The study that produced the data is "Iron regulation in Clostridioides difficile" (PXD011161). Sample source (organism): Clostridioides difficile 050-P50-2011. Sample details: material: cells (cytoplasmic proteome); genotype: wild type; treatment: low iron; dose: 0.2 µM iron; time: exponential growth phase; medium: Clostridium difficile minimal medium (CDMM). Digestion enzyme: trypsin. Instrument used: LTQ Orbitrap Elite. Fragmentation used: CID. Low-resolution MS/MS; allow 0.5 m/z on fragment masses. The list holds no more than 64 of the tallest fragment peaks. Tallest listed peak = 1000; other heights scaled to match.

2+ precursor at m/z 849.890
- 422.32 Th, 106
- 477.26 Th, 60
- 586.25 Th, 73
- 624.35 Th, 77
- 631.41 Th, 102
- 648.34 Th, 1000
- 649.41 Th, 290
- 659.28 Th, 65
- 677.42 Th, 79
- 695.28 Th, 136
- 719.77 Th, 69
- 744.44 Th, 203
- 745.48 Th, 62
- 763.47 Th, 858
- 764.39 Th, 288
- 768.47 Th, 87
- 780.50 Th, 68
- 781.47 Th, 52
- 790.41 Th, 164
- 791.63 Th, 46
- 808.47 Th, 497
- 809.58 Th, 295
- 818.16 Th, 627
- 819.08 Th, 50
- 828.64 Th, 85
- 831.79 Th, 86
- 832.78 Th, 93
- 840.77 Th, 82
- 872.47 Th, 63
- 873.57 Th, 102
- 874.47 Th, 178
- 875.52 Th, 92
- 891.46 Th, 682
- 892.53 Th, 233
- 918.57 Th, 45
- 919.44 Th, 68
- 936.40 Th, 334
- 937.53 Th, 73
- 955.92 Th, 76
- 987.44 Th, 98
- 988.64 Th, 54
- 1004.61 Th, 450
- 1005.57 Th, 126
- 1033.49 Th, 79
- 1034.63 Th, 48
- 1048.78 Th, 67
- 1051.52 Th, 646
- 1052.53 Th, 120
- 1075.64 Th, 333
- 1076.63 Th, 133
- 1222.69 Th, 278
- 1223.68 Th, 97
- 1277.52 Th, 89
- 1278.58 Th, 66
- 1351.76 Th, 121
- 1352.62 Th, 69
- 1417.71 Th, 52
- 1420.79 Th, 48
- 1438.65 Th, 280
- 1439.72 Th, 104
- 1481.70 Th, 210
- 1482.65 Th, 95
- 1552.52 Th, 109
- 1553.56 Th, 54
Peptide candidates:
* M(+15.99)LSEM(+15.99)AIQDPEGFAK (0.99)
Mods: oxidation on M1 and oxidation on M5 | Elemental formula: C72H115N17O26S2 | Calculated mass: 1697.7641 Da | Explained intensity: 81% | Backbone bonds with an ion: 10 of 14 | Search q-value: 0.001 | Protein: Large ribosomal subunit protein bL20 (rplT, Q189N4) | Residues: 94-108 | Observed mass: 1697.765 Da | Order not shown by the fragments: M1-L2, P10-E11, G12-F13, A14-K15
Matched peaks: 422.32 y4, 648.34 y6, 763.47 y7, 891.46 y8, 1004.61 y9, 1075.64 y10, 1222.69 y11, 1351.76 y12, 1438.65 y13, 477.26 b4, 624.35 b5, 695.28 b6, 808.47 b7, 936.40 b8, 1051.52 b9, 1277.52 b11, 1481.70 b13, 631.41 y6-NH3, 873.57 y8-H2O, 874.47 y8-NH3, 1420.79 y13-H2O, 677.42 b6-H2O, 790.41 b7-H2O, 918.57 b8-H2O, 919.44 b8-NH3, 1033.49 b9-H2O, 780.50 a7, 840.77 parent-H2O^2+, 649.41 y6 13C, 764.39 y7 13C, 809.58 b7 13C, 875.52 y8-NH3 13C, 892.53 y8 13C, 937.53 b8 13C, 1005.57 y9 13C, 1052.53 b9 13C, 1076.63 y10 13C, 1223.68 y11 13C, 1278.58 b11 13C, 1352.62 y12 13C, 1439.72 y13 13C, 1482.65 b13 13C